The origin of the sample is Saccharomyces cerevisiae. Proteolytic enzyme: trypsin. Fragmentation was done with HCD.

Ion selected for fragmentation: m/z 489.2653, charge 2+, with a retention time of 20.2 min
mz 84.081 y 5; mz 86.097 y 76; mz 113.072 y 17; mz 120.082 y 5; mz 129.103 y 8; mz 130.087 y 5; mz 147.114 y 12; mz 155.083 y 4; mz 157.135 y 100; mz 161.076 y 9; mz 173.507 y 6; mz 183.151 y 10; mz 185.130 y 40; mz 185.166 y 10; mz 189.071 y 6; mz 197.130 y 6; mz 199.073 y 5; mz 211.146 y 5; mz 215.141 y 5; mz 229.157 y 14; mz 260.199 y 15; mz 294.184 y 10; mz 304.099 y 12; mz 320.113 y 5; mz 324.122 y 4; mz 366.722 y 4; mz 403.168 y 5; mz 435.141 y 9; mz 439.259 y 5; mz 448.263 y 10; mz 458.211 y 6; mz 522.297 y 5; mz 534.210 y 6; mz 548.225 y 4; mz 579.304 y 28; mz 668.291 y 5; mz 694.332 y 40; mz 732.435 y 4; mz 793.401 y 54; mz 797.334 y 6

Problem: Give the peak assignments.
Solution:
mz,ion
157.135,a2
86.097,immonium L/I
793.401,y7
694.332,y6
185.130,b2
579.304,y5
260.199,y2
304.099,DMG internal
147.114,y1
448.263,y4
435.141,DMGM internal
161.076,MG-CO internal
129.103,y1-H2O
189.071,MG internal
320.113,MGM internal
130.087,y1-NH3
403.168,VDMG internal
84.081,immonium K-NH3

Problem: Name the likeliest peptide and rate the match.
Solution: ALVDMGMLK
Estimated probability: 99%

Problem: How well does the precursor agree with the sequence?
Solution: Calculated m/z: 489.2616; error: +7.7 ppm.

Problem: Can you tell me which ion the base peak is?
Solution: The ion a2 accounts for m/z 157.135: the first 2 residues (AL), charge 1+, minus CO.